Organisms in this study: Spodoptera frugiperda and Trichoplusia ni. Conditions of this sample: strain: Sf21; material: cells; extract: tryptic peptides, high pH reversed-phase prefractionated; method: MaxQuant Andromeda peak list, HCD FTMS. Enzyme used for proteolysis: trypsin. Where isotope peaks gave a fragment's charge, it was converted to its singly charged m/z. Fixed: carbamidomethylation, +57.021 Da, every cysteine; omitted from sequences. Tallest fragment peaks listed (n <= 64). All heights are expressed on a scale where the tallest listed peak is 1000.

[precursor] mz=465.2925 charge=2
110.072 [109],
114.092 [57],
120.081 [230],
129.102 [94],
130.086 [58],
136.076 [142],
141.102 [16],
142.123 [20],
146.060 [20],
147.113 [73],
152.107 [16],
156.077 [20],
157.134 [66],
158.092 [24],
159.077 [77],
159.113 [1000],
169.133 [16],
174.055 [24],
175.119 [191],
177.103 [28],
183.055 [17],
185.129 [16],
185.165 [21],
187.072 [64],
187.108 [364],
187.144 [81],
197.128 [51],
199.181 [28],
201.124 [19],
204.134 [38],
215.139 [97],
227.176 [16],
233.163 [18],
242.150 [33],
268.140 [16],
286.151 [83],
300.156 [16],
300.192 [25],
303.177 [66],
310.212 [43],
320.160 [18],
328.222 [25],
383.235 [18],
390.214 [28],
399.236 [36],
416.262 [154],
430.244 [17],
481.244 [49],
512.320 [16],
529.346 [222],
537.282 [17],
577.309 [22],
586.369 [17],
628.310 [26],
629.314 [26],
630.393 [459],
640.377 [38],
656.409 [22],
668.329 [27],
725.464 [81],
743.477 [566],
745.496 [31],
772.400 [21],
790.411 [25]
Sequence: SVLTLLQR
Confidence: 99%
PTMs: none; Share of listed intensity explained: 68%; Cleavages seen: 6 of 7; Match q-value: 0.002; Stretches of unproven order: S1-V2
Assigned peaks: a2+ 159.11 | y6+ 743.48 | y5+ 630.39 | b2+ 187.11 | y4+ 529.35 | y1+ 175.12 | y3+ 416.26 | internal LT 215.14 | y2-NH3+ 286.15 | internal LT-CO 187.14 | y6-H2O+ 725.46 | y2+ 303.18 | internal LT-H2O 197.13 | internal LTL-H2O 310.21 | y3-NH3+ 399.24 | internal LQ 242.15 | internal LL-CO 199.18 | internal LTL 328.22 | b3+ 300.19 | y1-NH3+ 158.09 | internal LL 227.18 | y4-NH3+ 512.32